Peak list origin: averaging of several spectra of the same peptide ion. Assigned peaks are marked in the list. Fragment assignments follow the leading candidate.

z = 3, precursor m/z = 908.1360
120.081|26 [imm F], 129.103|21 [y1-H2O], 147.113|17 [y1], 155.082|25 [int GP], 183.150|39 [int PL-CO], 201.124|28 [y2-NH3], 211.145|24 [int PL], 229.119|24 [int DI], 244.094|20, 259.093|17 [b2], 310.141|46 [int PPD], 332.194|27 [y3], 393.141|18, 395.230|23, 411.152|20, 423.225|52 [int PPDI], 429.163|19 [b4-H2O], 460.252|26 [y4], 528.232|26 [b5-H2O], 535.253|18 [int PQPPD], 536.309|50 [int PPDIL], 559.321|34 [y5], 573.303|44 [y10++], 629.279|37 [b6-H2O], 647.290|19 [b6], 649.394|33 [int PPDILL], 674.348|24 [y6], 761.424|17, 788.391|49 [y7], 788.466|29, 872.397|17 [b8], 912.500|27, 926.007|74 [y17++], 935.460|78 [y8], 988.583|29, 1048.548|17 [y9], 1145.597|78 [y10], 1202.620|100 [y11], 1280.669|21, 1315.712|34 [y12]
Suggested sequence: EETSVTPQPPDILLGPLFNDVQNAK, 99%
Modifications: none | Molecular formula: C121H192N30O41 | Calculated monoisotopic mass: 2721.3861 Da | Share of listed intensity explained: 85% | Bond coverage: 14 of 24 | Residues the ladder does not order: T3-T6, P7-Q8, P9-L13, N23-A24

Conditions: Material from Escherichia coli was analysed. Method used for fragmentation: HCD.